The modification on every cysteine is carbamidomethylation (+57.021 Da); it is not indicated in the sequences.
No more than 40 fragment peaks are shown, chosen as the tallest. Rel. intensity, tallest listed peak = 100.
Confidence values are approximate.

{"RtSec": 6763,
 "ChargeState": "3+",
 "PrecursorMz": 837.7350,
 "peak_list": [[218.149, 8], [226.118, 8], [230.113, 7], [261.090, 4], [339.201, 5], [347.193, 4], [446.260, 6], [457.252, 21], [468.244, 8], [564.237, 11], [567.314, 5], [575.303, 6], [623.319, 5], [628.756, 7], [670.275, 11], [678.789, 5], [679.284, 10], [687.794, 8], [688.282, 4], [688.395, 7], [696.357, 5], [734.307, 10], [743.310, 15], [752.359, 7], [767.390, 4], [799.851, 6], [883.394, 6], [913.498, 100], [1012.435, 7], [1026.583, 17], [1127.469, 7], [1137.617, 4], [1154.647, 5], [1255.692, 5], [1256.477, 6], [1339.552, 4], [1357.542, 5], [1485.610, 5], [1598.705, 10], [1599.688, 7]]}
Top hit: HKDLEEMEDETQLPQLEVEAK - almost certain
Monoisotopic mass: 2510.1846 Da; Error: -0.6 ppm; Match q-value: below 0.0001; Protein: Succinate--CoA ligase [ADP-forming] subunit beta (sucC, O67546); Organism: Aquifex aeolicus; Observed mass: 2510.183 Da; Residues the ladder does not order: H1-E5, P14-Q15, A20-K21
Marked peaks: y2 (218.149), y3 (347.193), y4 (446.260), y5 (575.303), y6 (688.395), y8 (913.498), y8^2 (457.252), y9 (1026.583), y10 (1154.647), y11 (1255.692), b5 (623.319), b6 (752.359), b7 (883.394), b8 (1012.435), b9 (1127.469), b9^2 (564.237), b10^2 (628.756), b11 (1357.542), b11^2 (679.284), b12 (1485.610), b12^2 (743.310), b13 (1598.705), b13^2 (799.851), y10-NH3 (1137.617), b11-H2O (1339.552), b11-H2O^2 (670.275), b12-H2O^2 (734.307), internal PQ (226.118), internal TQ (230.113), internal EM (261.090), internal QLP (339.201), internal PQLE (468.244), internal PQLEV (567.314), internal PQLEVE (696.357)

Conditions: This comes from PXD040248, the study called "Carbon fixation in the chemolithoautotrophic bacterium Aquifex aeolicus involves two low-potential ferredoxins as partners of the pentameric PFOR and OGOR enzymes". The sample derives from Aquifex aeolicus. Sample conditions: strain: VF5; material: cells; medium: SME mineral medium with thiosulfate under H2/CO2; time: late exponential phase; extract: total protein extract (5% SDS), S-Trap digestion. The peptides result from digestion with trypsin. Data were collected with HCD fragmentation on Q Exactive.